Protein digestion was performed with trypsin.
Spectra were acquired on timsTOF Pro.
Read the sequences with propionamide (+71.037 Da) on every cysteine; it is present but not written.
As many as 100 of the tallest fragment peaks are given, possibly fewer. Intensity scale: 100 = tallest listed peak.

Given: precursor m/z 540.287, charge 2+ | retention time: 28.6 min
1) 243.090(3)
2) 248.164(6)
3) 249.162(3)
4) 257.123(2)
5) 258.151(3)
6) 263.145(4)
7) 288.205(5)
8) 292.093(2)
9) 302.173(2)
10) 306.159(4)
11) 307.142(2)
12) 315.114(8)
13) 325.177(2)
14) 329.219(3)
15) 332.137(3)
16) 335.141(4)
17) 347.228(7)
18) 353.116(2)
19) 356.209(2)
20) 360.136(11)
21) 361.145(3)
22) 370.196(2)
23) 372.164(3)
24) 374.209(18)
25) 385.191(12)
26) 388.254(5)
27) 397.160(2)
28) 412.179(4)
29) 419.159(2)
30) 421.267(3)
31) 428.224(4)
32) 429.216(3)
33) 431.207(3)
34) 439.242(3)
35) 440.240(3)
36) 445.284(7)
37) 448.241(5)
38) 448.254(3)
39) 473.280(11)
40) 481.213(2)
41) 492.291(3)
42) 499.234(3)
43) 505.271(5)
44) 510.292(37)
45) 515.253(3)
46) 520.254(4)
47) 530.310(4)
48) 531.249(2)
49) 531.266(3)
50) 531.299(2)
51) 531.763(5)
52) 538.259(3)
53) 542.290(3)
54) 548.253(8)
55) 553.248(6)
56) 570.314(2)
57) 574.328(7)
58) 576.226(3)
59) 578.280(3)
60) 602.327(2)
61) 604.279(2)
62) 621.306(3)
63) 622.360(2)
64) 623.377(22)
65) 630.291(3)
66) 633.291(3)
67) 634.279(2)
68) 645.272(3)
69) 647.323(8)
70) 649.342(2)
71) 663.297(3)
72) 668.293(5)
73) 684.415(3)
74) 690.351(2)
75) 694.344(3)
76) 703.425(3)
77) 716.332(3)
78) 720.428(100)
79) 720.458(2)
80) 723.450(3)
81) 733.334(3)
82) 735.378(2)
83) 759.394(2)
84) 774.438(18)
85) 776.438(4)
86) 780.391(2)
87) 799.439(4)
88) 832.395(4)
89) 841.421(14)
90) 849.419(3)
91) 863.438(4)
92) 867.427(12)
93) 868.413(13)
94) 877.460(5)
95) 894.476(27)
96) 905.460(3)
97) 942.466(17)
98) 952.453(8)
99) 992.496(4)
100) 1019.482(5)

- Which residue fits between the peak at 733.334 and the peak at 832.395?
  The peaks are 99.061 apart, matching valine (V) with residue mass 99.068.

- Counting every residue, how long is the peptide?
  9 amino acid residues.

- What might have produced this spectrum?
  1. ANCPLYVTK [99%]

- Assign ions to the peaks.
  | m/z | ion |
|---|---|
| 720.428 | y6 |
| 510.292 | y4 |
| 894.476 | y7 |
| 623.377 | y5 |
| 374.209 | PLY internal |
| 385.191 | CPL internal |
| 473.280 | PLYV internal |
| 360.136 | b3 |
| 548.253 | CPLY internal |
| 574.328 | PLYVT internal |
| 347.228 | y3 |
| 248.164 | y2 |
| 553.248 | b5-NH3 |
| 531.763 | precursor-NH3++ |
| 832.395 | b7 |
| 329.219 | y3-H2O |
| 733.334 | b6 |
| 499.234 | NCPL internal |
| 332.137 | a3 |

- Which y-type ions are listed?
  y2, y3, y4, y5, y6 and y7.